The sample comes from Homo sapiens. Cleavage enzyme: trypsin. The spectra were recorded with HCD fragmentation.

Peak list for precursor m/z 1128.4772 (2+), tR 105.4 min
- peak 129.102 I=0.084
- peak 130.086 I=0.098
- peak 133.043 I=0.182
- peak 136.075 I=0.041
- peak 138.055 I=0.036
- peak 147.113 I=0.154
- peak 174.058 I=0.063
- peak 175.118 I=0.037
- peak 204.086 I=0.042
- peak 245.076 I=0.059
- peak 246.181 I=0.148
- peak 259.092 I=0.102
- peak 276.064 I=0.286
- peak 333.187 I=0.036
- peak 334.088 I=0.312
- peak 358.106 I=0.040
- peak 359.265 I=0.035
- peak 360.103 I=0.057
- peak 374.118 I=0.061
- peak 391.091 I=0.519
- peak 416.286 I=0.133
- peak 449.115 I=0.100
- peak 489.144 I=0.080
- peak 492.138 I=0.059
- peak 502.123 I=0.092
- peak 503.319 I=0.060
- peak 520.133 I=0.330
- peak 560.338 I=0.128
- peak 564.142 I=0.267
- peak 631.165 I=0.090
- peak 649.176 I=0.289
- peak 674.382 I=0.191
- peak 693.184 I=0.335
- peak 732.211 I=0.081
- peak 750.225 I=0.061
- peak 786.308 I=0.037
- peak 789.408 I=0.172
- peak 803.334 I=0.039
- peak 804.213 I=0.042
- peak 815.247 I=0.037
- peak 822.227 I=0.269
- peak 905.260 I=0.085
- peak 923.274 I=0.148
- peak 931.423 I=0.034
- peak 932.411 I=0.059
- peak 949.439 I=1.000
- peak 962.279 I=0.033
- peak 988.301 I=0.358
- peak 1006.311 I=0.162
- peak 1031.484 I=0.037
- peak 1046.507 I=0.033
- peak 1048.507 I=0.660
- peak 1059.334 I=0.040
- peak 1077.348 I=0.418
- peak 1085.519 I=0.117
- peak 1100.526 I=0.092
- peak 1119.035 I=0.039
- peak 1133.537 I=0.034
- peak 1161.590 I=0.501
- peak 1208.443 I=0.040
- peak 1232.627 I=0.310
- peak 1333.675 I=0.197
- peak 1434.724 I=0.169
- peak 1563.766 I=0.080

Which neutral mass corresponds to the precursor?
Using (m/z − 1.00728) × 2, the mass is 2254.940 Da.

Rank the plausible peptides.
(ac)-MC(cam)DDEETTALVC(cam)DNGSGLVK [near certain, 99%]

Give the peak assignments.
129.102 -> y(1)-H2O+; 130.086 -> y(1)-NH3+; 133.043 -> C(cam) immonium; 147.113 -> y(1)+; 174.058 -> b(1)+; 245.076 -> int(DE); 246.181 -> y(2)+; 259.092 -> int(EE); 276.064 -> int(C(cam)D); 334.088 -> b(2)+; 359.265 -> y(3)+; 360.103 -> int(DDE); 374.118 -> int(DEE); 391.091 -> int(C(cam)DD); 416.286 -> y(4)+; 449.115 -> b(3)+; 489.144 -> int(DDEE); 503.319 -> y(5)+; 520.133 -> int(C(cam)DDE); 560.338 -> y(6)+; 564.142 -> b(4)+; 674.382 -> y(7)+; 693.184 -> b(5)+; 789.408 -> y(8)+; 804.213 -> b(6)-H2O+; 822.227 -> b(6)+; 905.260 -> b(7)-H2O+; 923.274 -> b(7)+; 931.423 -> y(9)-H2O+; 932.411 -> y(9)-NH3+; 949.439 -> y(9)+; 1006.311 -> b(8)-H2O+; 1031.484 -> y(10)-NH3+; 1048.507 -> y(10)+; 1077.348 -> b(9)-H2O+; 1161.590 -> y(11)+; 1208.443 -> b(10)+; 1232.627 -> y(12)+; 1333.675 -> y(13)+; 1434.724 -> y(14)+; 1563.766 -> y(15)+